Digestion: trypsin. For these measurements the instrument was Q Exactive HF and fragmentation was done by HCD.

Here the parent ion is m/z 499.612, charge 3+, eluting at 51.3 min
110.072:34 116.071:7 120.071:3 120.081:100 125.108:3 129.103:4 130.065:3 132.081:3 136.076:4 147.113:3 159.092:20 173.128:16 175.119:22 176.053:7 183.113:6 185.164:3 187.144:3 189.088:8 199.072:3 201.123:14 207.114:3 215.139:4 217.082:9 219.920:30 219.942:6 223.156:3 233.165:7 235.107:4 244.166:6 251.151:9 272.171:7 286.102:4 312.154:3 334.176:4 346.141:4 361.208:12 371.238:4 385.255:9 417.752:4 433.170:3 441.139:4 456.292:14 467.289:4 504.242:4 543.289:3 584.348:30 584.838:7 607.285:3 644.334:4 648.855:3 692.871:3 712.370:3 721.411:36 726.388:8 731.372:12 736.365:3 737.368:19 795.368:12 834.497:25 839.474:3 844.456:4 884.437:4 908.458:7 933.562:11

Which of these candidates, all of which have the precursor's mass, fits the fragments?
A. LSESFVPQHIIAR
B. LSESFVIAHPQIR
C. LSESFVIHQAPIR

Option C, LSESFVIHQAPIR.

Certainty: 99%
Fragment matches:
| m/z | ion |
|---|---|
| 175.119 | y1+ +R |
| 385.255 | y3+ +PI |
| 456.292 | y4+ +A |
| 584.348 | y5+ +Q |
| 721.411 | y6+ +H |
| 361.208 | y6++ |
| 834.497 | y7+ +I |
| 417.752 | y7++ |
| 933.562 | y8+ +V |
| 467.289 | y8++ |
| 648.855 | y11++ +ESF |
| 201.123 | b2+ +LS |
| 183.113 | b2-H2O+ |
| 312.154 | b3-H2O+ |
| 173.128 | a2+ |
| 189.088 | SE-CO internal |
| 199.072 | SE-H2O internal |
| 207.114 | SF-CO internal |
| 217.082 | SE internal |
| 223.156 | IH-CO internal |
| 235.107 | SF internal |
| 251.151 | IH internal |
| 334.176 | SFV internal |
| 110.072 | Imm-H |
| 120.081 | Imm-F |